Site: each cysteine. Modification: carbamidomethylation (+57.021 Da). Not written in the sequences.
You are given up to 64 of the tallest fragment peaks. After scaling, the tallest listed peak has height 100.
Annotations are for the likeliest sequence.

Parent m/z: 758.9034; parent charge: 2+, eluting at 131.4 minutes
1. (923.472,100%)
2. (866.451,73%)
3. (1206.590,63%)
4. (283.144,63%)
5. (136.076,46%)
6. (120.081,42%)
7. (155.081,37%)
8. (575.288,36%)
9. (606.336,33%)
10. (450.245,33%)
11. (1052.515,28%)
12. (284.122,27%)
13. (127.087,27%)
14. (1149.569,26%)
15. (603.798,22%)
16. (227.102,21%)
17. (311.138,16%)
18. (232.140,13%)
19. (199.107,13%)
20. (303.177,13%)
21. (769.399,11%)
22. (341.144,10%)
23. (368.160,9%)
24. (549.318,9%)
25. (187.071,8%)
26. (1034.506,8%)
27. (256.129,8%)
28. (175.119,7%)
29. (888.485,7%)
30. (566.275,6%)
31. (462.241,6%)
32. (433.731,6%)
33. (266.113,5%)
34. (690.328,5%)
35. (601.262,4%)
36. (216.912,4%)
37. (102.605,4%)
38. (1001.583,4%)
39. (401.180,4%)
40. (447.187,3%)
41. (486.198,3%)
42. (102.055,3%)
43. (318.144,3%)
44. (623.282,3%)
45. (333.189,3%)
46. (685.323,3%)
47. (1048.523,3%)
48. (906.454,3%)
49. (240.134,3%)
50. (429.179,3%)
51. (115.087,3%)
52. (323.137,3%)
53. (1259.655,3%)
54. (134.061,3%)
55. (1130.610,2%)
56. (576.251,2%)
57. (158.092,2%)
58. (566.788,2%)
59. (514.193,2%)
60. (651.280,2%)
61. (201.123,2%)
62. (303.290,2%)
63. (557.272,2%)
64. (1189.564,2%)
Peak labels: Imm-E at 102.055; y1-NH3 at 158.092; y1 at 175.119; b3-H2O at 240.134; y3 at 333.189; y8 at 888.485; y9 at 1001.583; y10 at 1130.610; y11 at 1259.655
Suggested sequence: GTVEELSNQILSAR
How sure: very likely
Monoisotopic mass: 1515.7893 Da | Matched intensity: 4% | Cleavages seen: 6 of 13 | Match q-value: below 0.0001 | Protein match: Protein FAM81A (FAM81A, Q8TBF8) | Location: 220-233 | Residues whose order the peaks leave open: G1-V3, S7-L11, S12-A13
Probably mixed in: FYGPEGPYGVFAGR/2 at m/z 758.86, with y2 at 232.140; y3 at 303.177; b2 at 311.138; b3 at 368.160; y4 at 450.245; y5 at 549.318; y6 at 606.336; b6 at 651.280; y7 at 769.399; y8 at 866.451; y9 at 923.472; y10 at 1052.515; y11 at 1149.569; y12 at 1206.590

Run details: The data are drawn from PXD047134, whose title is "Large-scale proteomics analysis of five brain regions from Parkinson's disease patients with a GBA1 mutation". Sampled organism(s): Homo sapiens. Conditions of this sample: material: brain tissue; clinical group: idiopathic Parkinson's disease. The peptides come from proteins digested with trypsin. Recorded with HCD fragmentation (instrument: Q Exactive HF).